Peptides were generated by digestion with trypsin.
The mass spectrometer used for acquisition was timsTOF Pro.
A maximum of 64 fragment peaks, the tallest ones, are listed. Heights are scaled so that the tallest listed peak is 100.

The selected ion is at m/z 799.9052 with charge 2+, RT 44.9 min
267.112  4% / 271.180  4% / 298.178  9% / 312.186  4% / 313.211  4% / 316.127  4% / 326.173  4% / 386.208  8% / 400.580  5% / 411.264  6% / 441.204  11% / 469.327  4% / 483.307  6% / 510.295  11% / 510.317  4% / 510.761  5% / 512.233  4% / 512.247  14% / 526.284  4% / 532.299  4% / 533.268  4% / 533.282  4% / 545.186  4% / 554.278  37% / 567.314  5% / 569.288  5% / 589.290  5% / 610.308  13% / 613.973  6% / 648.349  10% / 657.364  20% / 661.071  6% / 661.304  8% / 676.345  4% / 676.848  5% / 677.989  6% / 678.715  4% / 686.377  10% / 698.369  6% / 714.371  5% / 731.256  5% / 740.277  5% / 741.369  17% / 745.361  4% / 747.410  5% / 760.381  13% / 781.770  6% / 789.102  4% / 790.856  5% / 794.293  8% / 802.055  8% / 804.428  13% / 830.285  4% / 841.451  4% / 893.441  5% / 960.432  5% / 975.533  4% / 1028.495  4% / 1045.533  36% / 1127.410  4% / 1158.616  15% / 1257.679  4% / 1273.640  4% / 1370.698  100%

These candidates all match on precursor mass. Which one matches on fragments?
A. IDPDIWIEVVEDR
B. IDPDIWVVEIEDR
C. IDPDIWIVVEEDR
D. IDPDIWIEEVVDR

The answer is B, IDPDIWVVEIEDR.

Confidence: near certain
What each peak is: 661.304 is y5 | 760.381 is y6 | 1045.533 is y8 | 1158.616 is y9 | 1273.640 is y10 | 1370.698 is y11 | 326.173 is b3 | 441.204 is b4 | 554.278 is b5 | 841.451 is y7-H2O | 1028.495 is y8-NH3 | 676.848 is y11-H2O^2+ | 298.178 is a3 | 526.284 is a5 | 512.247 is internal-PDIW